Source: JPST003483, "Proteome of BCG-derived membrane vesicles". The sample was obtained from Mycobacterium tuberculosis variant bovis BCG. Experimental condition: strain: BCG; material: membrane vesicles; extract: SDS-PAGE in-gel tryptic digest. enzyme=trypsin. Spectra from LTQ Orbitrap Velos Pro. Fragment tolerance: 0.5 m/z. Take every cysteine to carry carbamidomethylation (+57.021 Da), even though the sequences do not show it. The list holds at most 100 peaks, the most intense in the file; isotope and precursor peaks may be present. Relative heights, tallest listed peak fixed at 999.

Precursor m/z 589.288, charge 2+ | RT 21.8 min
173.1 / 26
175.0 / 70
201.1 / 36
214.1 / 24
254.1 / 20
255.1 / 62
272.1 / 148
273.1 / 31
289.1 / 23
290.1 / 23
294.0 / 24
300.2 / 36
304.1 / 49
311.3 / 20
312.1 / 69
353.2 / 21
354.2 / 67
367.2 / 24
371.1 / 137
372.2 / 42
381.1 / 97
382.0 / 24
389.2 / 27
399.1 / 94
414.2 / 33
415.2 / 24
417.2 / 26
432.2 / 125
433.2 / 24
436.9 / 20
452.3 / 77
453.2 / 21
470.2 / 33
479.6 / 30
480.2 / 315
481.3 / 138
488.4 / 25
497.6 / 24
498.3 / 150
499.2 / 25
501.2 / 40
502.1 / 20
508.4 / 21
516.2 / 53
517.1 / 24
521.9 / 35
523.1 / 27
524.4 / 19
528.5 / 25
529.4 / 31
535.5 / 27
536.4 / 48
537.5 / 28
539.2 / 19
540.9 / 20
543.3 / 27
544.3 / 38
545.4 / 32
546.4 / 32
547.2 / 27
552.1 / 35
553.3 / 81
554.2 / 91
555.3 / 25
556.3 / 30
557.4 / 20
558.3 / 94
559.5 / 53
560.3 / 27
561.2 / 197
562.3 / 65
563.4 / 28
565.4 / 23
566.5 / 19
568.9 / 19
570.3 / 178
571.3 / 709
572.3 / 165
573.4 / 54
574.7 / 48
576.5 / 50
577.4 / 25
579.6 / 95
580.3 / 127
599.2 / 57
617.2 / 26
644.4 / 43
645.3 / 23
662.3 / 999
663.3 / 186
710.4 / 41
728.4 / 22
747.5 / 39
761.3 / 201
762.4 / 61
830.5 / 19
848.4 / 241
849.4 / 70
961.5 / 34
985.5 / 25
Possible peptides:
- ESLSVTEQER (confident)
Molecular formula: C47H80N14O21
Calculated mass: 1176.5622 Da
Species: Mycobacterium tuberculosis
Precursor neutral mass: 1176.561 Da
Peptide ends: one end was not made by the enzyme
Order not shown by the fragments: E1-S2
Ion assignments:
175.0,y1
304.1,y2
312.1,b3-H2O
381.1,y6++
389.2,a4
399.1,b4-H2O
414.2,y3-H2O
417.2,b4
432.2,y3
433.2,y3 M+1
498.3,b5-H2O
499.2,b5-H2O M+1
561.2,y4
562.3,y4 M+1
580.3,precursor-H2O++
617.2,b6
644.4,y5-H2O
662.3,y5
663.3,y5 M+1
728.4,b7-H2O
761.3,y6
762.4,y6 M+1
848.4,y7
849.4,y7 M+1
961.5,y8
985.5,b9-H2O